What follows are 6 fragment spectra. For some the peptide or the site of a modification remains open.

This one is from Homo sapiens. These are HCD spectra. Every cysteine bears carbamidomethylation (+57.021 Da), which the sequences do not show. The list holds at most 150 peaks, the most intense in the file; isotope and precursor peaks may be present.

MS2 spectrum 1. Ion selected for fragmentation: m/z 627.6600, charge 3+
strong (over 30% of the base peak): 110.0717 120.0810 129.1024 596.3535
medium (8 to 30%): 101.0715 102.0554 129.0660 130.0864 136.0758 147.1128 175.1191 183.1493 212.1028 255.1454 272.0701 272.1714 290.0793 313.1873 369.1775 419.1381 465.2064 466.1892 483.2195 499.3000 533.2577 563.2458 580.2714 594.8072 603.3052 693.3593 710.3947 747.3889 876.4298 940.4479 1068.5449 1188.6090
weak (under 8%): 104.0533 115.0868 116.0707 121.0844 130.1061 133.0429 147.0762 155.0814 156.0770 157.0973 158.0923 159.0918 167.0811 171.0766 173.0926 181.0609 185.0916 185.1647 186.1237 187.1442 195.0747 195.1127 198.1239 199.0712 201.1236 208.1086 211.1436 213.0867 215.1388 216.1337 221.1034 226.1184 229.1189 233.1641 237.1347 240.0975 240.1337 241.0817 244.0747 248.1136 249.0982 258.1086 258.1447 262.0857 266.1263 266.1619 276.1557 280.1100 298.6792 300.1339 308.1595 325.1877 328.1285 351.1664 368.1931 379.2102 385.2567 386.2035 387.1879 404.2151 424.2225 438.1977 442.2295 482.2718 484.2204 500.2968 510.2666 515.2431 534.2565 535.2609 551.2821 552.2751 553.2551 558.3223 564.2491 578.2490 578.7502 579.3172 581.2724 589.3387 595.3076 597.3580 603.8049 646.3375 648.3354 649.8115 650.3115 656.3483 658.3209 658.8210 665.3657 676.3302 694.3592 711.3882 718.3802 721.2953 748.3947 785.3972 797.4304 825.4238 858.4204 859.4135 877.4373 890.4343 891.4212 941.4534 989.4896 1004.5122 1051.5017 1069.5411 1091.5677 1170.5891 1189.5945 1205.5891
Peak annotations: 147.11 = y1 +K; 276.16 = y2 +E; 404.22 = y3 +Q; 533.26 = y4 +E; 646.34 = y5 +I; 747.39 = y6 +T; 876.43 = y7 +E; 1004.51 = y8 +K; 1091.57 = y9 +S; 1188.61 = y10 +P; 594.81 = y10^2; 241.08 = b2 +[Gln->pyro-Glu]-QE; 369.18 = b3 +K; 185.09 = b3^2; 483.22 = b4 +N; 580.27 = b5 +P; 693.36 = b6 +L; 129.10 = y1-H2O; 130.09 = y1-NH3; 258.14 = y2-H2O; 386.20 = y3-H2O; 387.19 = y3-NH3; 515.24 = y4-H2O; 858.42 = y7-H2O; 1170.59 = y10-H2O; 351.17 = b3-H2O; 465.21 = b4-H2O; 466.19 = b4-NH3; 563.25 = b5-NH3; 676.33 = b6-NH3; 213.09 = a2; 552.28 = a5; 665.37 = a6; 313.19 = int PSK; 325.19 = int NPL; 442.23 = int PSKE; 101.07 = Q immonium; 102.06 = E immonium; 130.11 = y1-H2O iso1; 484.22 = b4 iso1; 534.26 = y4 iso1; 535.26 = y4 iso2; 564.25 = b5-NH3 iso1; 581.27 = b5 iso1; 595.31 = y10^2 iso1; 694.36 = b6 iso1; 748.39 = y6 iso1; 877.44 = y7 iso1
Best hit: [Gln->pyro-Glu]-QEKNPLPSKETIEQEK, almost certain
Elemental formula: C81H133N21O30
Calculated monoisotopic mass: 1879.9527 Da
Precursor mass error: +2.9 ppm
Share of listed intensity explained: 39%
Bond coverage: 14 of 15
Observed mass: 1879.958 Da

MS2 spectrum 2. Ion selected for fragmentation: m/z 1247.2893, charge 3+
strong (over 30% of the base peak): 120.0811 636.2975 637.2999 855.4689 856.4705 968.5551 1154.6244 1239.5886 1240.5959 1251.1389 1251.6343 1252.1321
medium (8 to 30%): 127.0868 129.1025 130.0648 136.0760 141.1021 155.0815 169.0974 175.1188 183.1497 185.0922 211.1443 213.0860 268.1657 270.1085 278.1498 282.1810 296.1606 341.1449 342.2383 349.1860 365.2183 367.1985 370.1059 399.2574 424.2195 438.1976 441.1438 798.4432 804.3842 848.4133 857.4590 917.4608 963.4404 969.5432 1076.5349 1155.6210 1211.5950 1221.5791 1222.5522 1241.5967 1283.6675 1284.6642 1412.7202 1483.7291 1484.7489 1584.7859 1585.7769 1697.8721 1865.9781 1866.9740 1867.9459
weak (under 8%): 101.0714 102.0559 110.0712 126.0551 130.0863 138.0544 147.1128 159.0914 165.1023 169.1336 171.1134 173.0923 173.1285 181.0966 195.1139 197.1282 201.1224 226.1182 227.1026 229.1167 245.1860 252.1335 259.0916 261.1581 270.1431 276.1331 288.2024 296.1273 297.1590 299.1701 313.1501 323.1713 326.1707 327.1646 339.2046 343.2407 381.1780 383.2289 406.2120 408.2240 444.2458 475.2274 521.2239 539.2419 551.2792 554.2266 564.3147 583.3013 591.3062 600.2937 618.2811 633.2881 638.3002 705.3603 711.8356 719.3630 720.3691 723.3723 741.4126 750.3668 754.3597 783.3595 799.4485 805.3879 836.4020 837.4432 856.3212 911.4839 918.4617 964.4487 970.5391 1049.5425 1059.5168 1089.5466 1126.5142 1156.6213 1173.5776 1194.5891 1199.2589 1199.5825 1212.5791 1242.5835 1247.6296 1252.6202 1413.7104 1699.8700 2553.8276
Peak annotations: 245.19 = y2 +LL; 342.24 = y3 +P; 399.26 = y4 +G; 741.41 = y7 +RDA; 798.44 = y8 +G; 855.47 = y9 +G; 968.56 = y10 +L; 1154.62 = y11 +W; 1283.67 = y12 +E; 1412.72 = y13 +E; 1483.73 = y14 +A; 1584.79 = y15 +T; 1697.87 = y16 +L; 1865.98 = y18 +PA; 1251.14 = y25^2; 444.25 = b4; 591.31 = b5 +F; 296.16 = b5^2; 719.36 = b6 +Q; 848.41 = b7 +E; 963.44 = b8 +D; 1076.53 = b9 +L; 1239.59 = b10 +Y; 837.44 = y9-H2O; 313.15 = b3-H2O; 1059.52 = b9-NH3; 1221.58 = b10-H2O; 1222.55 = b10-NH3; 1211.60 = a10; 127.09 = int GP-CO; 141.10 = int PA-CO; 155.08 = int GP; 169.10 = int PA; 171.11 = int LG; 173.09 = int TA; 183.15 = int PL-CO; 185.09 = int PD-CO; 195.11 = int PP; 201.12 = int DL-CO; 211.14 = int PL; 213.09 = int PD; 226.12 = int AGP; 229.12 = int DL; 252.13 = int PTA-H2O; 259.09 = int EE; 261.16 = int LF; 268.17 = int GPL; 270.11 = int GPD; 270.14 = int PTA; 276.13 = int FQ; 282.18 = int PAL; 327.16 = int PTAG; 339.20 = int AGPL; 341.14 = int AGPD; 367.20 = int PPTA; 381.18 = int PDPA; 383.23 = int PALT; 424.22 = int PPTAG; 521.22 = int EDLY; 539.24 = int PTAGPD; 101.07 = Q immonium; 102.06 = E immonium; 120.08 = F immonium; 136.08 = Y immonium; 159.09 = W immonium; 343.24 = y3 iso1; 720.37 = b6 iso1; 799.45 = y8 iso1; 856.47 = y9 iso1; 964.45 = b8 iso1; 1155.62 = y11 iso1; 1156.62 = y11 iso2; 1240.60 = b10 iso1; 1241.60 = b10 iso2; 1251.63 = y25^2 iso1; 1252.13 = y25^2 iso2; 1284.66 = y12 iso1; 1585.78 = y15 iso1; 1866.97 = y18 iso1
Best hit: KSDLFQEDLYPPTAGPDPALTAEEWLGGRDAGPLL, almost certain
Elemental formula: C169H255N41O55
Calculated monoisotopic mass: 3738.8417 Da
Precursor mass error: +1.2 ppm
Share of listed intensity explained: 68%
Bond coverage: 21 of 34
Observed mass: 3738.846 Da

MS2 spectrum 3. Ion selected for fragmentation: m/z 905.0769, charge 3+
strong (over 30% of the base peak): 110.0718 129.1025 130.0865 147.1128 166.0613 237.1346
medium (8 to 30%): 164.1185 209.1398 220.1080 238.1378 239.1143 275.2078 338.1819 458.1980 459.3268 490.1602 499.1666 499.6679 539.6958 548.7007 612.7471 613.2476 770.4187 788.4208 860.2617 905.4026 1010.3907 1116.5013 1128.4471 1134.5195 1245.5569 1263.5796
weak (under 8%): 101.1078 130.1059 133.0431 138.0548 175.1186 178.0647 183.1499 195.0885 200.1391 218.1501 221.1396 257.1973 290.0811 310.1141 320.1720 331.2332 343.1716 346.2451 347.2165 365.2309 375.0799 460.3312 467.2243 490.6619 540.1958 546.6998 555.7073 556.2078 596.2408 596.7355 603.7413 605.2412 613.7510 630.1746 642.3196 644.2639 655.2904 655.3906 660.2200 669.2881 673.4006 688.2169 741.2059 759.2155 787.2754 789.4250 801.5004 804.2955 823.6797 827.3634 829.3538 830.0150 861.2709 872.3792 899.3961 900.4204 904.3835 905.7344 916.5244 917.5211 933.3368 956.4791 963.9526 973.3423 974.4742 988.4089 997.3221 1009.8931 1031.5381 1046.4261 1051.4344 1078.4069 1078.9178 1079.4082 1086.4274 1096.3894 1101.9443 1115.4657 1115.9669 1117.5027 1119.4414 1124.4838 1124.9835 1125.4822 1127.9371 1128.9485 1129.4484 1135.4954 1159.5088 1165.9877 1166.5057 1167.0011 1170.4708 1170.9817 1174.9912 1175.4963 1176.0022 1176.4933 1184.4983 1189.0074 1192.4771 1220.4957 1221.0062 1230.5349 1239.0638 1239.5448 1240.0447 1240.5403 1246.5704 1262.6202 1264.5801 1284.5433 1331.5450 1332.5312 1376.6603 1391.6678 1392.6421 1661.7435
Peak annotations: no ion series assigned
Best hit: not identified
Observed mass: 2712.209 Da

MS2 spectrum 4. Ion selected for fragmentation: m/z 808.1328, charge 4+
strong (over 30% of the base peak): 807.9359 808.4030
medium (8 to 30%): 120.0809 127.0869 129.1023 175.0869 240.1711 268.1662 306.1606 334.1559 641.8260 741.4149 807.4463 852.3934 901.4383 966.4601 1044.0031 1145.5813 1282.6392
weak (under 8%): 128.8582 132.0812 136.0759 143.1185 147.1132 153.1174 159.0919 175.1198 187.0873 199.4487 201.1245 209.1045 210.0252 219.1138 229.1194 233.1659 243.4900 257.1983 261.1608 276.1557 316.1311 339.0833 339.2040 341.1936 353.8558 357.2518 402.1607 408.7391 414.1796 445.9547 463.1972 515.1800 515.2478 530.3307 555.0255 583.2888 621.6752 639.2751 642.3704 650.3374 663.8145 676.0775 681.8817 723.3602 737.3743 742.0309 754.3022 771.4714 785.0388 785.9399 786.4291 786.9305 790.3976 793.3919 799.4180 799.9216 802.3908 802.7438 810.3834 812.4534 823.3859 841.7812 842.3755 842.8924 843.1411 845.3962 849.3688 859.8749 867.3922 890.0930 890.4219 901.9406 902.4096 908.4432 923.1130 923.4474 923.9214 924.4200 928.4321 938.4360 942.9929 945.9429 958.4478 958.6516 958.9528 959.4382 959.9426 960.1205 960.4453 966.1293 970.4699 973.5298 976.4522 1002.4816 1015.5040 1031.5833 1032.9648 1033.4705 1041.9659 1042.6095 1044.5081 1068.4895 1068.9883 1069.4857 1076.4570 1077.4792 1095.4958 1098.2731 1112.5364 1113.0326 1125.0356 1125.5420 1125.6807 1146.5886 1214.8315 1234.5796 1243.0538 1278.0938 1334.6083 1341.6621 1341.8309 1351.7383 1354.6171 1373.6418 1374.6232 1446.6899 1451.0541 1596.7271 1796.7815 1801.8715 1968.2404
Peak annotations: 530.33 = y4; 771.47 = y6 +LQ; 973.53 = y8 +SD; 1145.58 = y10 +GD; 1282.64 = y11 +H; 641.83 = y11^2; 723.36 = y12^2 +Y; 802.39 = y14^2 +GT; 1801.87 = y16 +PT; 901.44 = y16^2; 1015.50 = y18^2 +ID; 1044.00 = y19^2 +G; 1112.54 = y20^2 +H; 742.03 = y20^3; 785.04 = y21^3 +E; 1234.58 = y22^2 +D; 823.39 = y22^3; 1278.09 = y23^2 +S; 852.39 = y23^3; 1334.61 = y24^2 +I; 890.09 = y24^3; 923.11 = y25^3 +V; 966.13 = y26^3 +E; 334.16 = b2 +FW; 463.20 = b3 +E; 842.38 = b15^2; 938.44 = b25^3; 1033.47 = b27^3 +ER; 793.39 = y14-H2O^2; 306.16 = a2; 201.12 = int IS; 229.12 = int EV; 316.13 = int WE; 120.08 = F immonium; 136.08 = Y immonium; 159.09 = W immonium; 890.42 = y24^3 iso1; 901.94 = y16^2 iso1; 923.45 = y25^3 iso1; 966.46 = y26^3 iso1; 1044.51 = y19^2 iso1; 1113.03 = y20^2 iso1; 1146.59 = y10 iso1
Best hit: FWEVISDEHGIDPTGTYHGDSDLQLERI, almost certain
Elemental formula: C143H209N37O49
Calculated monoisotopic mass: 3228.5000 Da
Precursor mass error: +0.7 ppm
Share of listed intensity explained: 34%
Bond coverage: 20 of 27
Observed mass: 3228.502 Da

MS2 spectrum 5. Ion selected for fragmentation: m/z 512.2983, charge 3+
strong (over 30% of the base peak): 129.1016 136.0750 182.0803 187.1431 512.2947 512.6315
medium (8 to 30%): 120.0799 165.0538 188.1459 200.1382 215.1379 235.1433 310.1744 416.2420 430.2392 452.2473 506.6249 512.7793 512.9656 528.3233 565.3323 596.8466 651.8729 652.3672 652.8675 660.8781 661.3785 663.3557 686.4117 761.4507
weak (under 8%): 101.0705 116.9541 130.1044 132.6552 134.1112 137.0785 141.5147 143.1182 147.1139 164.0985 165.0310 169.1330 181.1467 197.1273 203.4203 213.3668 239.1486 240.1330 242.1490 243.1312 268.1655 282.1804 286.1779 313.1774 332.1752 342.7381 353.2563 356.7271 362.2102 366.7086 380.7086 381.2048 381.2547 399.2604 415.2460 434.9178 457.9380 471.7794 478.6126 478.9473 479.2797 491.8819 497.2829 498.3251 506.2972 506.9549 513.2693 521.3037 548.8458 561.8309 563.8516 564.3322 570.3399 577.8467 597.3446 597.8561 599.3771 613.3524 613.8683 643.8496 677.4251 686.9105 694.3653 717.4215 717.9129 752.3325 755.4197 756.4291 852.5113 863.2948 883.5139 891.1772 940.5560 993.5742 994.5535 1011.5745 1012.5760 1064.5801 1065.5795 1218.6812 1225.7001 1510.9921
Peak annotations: 182.08 = y1 +Y; 310.17 = y2 +K; 381.20 = y3 +A; 452.25 = y4 +A; 565.33 = y5 +I; 694.37 = y6 +E; 1064.58 = y9 +KIE; 596.85 = y10^2 +K; 660.88 = y11^2 +Q; 717.42 = y12^2 +L; 478.61 = y12^3; 215.14 = b2 +TL; 599.38 = b5 +QKK; 577.85 = b10^2; 1225.70 = b11 +A; 613.35 = b11^2; 651.87 = y11-H2O^2; 652.37 = y11-NH3^2; 197.13 = b2-H2O; 187.14 = a2; 506.30 = precursor-H2O^3; 506.62 = precursor-NH3^3; 512.29 = precursor^3; 200.14 = int AK; 242.15 = int LQ; 243.13 = int IE; 101.07 = Q immonium; 136.08 = Y immonium; 137.08 = Y immonium iso1; 188.15 = a2 iso1; 478.95 = y12^3 iso1; 479.28 = y12^3 iso2; 506.95 = precursor-NH3^3 iso1; 512.63 = precursor^3 iso1; 512.97 = precursor^3 iso2; 597.34 = y10^2 iso1; 652.87 = y11-NH3^2 iso1; 661.38 = y11^2 iso1; 1065.58 = y9 iso1
Best hit: TLQKKIEEIAAKY, almost certain
Elemental formula: C70H119N17O21
Calculated monoisotopic mass: 1533.8766 Da
Precursor mass error: -2.3 ppm
Share of listed intensity explained: 56%
Bond coverage: 11 of 12
Observed mass: 1533.873 Da

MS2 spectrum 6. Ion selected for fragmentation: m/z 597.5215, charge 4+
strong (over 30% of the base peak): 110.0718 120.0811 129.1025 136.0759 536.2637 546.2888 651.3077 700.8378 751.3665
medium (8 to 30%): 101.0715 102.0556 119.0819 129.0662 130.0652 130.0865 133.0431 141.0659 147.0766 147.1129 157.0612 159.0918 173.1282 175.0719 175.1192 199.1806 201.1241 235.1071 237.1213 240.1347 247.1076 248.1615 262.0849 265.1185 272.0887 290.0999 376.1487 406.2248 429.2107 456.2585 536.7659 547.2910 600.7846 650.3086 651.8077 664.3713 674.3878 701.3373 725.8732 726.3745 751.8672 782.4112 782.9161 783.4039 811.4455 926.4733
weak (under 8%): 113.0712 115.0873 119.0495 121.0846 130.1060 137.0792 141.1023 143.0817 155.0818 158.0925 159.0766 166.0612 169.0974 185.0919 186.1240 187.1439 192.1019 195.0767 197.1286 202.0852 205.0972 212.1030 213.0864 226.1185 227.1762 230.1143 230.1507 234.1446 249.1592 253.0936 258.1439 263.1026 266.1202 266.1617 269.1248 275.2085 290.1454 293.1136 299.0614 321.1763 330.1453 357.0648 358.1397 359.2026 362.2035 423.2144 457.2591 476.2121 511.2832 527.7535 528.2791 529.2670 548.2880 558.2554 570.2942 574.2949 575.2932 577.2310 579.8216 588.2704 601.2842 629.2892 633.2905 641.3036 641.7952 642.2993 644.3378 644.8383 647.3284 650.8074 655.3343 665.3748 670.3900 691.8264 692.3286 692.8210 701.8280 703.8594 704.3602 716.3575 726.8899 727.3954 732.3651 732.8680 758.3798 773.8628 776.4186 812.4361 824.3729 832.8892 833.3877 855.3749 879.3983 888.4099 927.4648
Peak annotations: 147.11 = y1 +K; 248.16 = y2 +T; 362.20 = y3 +N; 546.29 = y5 +PS; 674.39 = y6 +K; 811.45 = y7 +H; 406.22 = y7^2; 926.47 = y8 +D; 570.29 = y10^2 +NV; 650.31 = y11^2 +C; 700.84 = y12^2 +T; 832.89 = y14^2 +TY; 175.07 = b2 +SS; 290.10 = b3 +N[Deamidated]; 129.10 = y1-H2O; 130.09 = y1-NH3; 230.15 = y2-H2O; 528.28 = y5-H2O; 529.27 = y5-NH3; 641.30 = y11-H2O^2; 641.80 = y11-NH3^2; 691.83 = y12-H2O^2; 692.33 = y12-NH3^2; 773.86 = y13-NH3^2; 824.37 = y14-NH3^2; 888.41 = y15-NH3^2; 157.06 = b2-H2O; 272.09 = b3-H2O; 577.23 = b6-H2O; 147.08 = a2; 101.07 = Q immonium; 110.07 = H immonium; 120.08 = F immonium; 133.04 = C(cam) immonium; 136.08 = Y immonium; 121.08 = F immonium iso1; 130.11 = y1-H2O iso1; 137.08 = Y immonium iso1; 547.29 = y5 iso1; 642.30 = y11-NH3^2 iso1; 650.81 = y11^2 iso1; 701.34 = y12^2 iso1; 833.39 = y14^2 iso1
Best hit: SSN[Deamidated]FGTQTYTCNVDHKPSNTK, highly likely
Elemental formula: C99H151N29O38S
Calculated monoisotopic mass: 2386.0496 Da
Precursor mass error: +3.1 ppm
Share of listed intensity explained: 42%
Bond coverage: 13 of 20
Observed mass: 2386.057 Da